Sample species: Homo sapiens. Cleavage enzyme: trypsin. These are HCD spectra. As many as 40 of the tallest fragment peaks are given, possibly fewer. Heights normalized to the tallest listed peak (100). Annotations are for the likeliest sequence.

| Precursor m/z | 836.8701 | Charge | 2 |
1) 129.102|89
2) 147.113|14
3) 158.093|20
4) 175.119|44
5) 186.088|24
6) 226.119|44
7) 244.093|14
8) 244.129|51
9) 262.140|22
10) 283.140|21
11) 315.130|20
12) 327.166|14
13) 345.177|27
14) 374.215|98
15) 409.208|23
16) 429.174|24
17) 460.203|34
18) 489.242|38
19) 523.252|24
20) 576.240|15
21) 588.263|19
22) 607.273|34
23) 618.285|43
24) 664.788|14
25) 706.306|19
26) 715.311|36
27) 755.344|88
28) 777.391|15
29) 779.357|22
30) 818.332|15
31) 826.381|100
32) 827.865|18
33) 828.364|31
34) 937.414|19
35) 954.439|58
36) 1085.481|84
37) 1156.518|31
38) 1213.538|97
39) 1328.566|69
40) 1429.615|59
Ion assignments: [(175.119, "y1 +R"), (374.215, "y3 +AQ"), (489.242, "y4 +D"), (618.285, "y5 +E"), (755.344, "y6 +H"), (826.381, "y7 +A"), (954.439, "y8 +Q"), (1085.481, "y9 +M"), (1156.518, "y10 +A"), (1213.538, "y11 +G"), (607.273, "y11²⁺"), (1328.566, "y12 +D"), (664.788, "y12²⁺"), (1429.615, "y13 +T"), (715.311, "y13²⁺"), (779.357, "y14²⁺ +K"), (244.129, "b2 +DK"), (345.177, "b3 +T"), (460.203, "b4 +D"), (588.263, "b6 +GA"), (158.093, "y1-NH3"), (937.414, "y8-NH3"), (706.306, "y13-H2O²⁺"), (226.119, "b2-H2O"), (327.166, "b3-H2O"), (827.865, "precursor-H2O²⁺"), (828.364, "precursor-NH3²⁺"), (244.093, "int. DGA"), (315.130, "int. DAQ")]
Rank 1: DKTDGAMQAHEDAQR (0.99)
Mods: none | Elemental formula: C65H105N23O27S | Calculated monoisotopic mass: 1671.7271 Da | Precursor mass error: -0.9 ppm | Organism: Homo sapiens | Measured neutral mass: 1671.726 Da